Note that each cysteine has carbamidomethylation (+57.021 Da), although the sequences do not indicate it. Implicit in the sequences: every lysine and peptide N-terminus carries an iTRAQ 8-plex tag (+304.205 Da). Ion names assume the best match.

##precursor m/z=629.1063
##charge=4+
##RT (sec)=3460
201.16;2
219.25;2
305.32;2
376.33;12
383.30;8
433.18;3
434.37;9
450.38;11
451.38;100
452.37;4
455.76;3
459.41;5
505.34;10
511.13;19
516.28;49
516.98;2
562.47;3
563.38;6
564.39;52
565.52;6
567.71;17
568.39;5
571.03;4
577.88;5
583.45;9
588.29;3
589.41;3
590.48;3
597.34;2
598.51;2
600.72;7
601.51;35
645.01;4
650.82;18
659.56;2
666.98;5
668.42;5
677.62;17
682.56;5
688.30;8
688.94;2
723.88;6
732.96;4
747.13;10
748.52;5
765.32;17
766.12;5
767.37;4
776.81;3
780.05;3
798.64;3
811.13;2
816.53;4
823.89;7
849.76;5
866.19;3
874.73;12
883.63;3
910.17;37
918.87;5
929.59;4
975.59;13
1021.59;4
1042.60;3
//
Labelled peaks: 451.38 [y1]; 564.39 [y2]; 677.62 [y3]; 748.52 [y4]; 849.76 [y5]; 747.13 [y11²⁺]; 811.13 [y12²⁺]; 505.34 [b2]; 765.32 [b4]; 1021.59 [b6]; 668.42 [b9²⁺]; 732.96 [b10²⁺]; 975.59 [b15²⁺]; 874.73 [b13-H2O²⁺]; 910.17 [b14-H2O²⁺]; 434.37 [b1 or y1-NH3]; 452.37 [y1 isotope]; 565.52 [y2 isotope]
Suggested sequence: EALM(ox)QQLNSESLTALLK (99%)
PTMs: oxidation on M4 | Chemical formula: C95[13C]14H189N27[15N]2O35S | Monoisotopic mass: 2512.4032 Da | Matched intensity: 50% | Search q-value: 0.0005 | Source protein: Peroxisomal biogenesis factor 3 (Pex3, Q9JJK4) | Order not shown by the fragments: E1-A2, L3-M4, L7-S9, S11-L12

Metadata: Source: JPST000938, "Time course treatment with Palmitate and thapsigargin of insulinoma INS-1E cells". The sample material stems from Rattus rattus. Sample conditions: material: INS-1E insulinoma cells; strain: INS-1E. Proteins were subjected to digestion with trypsin. Fragmentation: CID; instrument: LTQ Orbitrap Velos. Expect fragment mass errors of up to 0.5 m/z.